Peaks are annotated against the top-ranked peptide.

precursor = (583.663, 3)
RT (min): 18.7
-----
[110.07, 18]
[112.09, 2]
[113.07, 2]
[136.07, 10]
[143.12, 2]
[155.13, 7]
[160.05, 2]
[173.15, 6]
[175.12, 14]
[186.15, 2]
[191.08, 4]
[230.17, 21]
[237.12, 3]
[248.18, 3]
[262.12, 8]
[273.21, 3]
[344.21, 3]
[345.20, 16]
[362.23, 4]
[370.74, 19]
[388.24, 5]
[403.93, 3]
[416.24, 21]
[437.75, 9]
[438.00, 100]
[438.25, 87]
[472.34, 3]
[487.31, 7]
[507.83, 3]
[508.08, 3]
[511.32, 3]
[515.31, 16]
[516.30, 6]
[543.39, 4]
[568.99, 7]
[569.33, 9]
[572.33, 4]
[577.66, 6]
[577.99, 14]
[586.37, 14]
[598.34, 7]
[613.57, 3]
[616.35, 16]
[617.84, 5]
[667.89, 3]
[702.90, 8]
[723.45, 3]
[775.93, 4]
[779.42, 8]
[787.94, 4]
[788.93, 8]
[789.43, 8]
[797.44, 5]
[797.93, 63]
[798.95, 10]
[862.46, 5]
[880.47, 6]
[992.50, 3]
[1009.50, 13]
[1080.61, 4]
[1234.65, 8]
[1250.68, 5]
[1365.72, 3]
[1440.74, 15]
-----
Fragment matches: 175.12 [y1 +R], 370.74 [y4 2+ +HAK(+229.16)], 617.84 [y8 2+], 702.90 [y10 2+ +AV], 345.20 [b1 +(+229.16)-D], 416.24 [b2 +A], 515.31 [b3 +V], 616.35 [b4 +T], 779.42 [b5 +Y], 880.47 [b6 +T], 1009.50 [b7 +E], 787.94 [b10 2+ +HAK(+229.16)], 723.45 [y4-NH3], 362.23 [y4-NH3 2+], 598.34 [b4-H2O], 862.46 [b6-H2O], 388.24 [a2], 487.31 [a3], 577.66 [precursor-H2O 3+], 577.99 [precursor-NH3 3+], 110.07 [imm. H], 112.09 [imm. R-NH3], 136.07 [imm. Y], 230.17 [intact tag]
Call: (+229.16)-DAVTYTEHAK(+229.16)R
Estimated confidence: 99%
Calculated monoisotopic mass: 1747.9623 Da; Organism: Homo sapiens; Measured neutral mass: 1747.967 Da; Order not fixed by the main ion series: H8-K10

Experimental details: The study covers Homo sapiens and Rattus norvegicus. The proteins had been digested by Arg-C. Fragmentation was carried out by HCD, with Orbitrap Fusion Lumos as the instrument.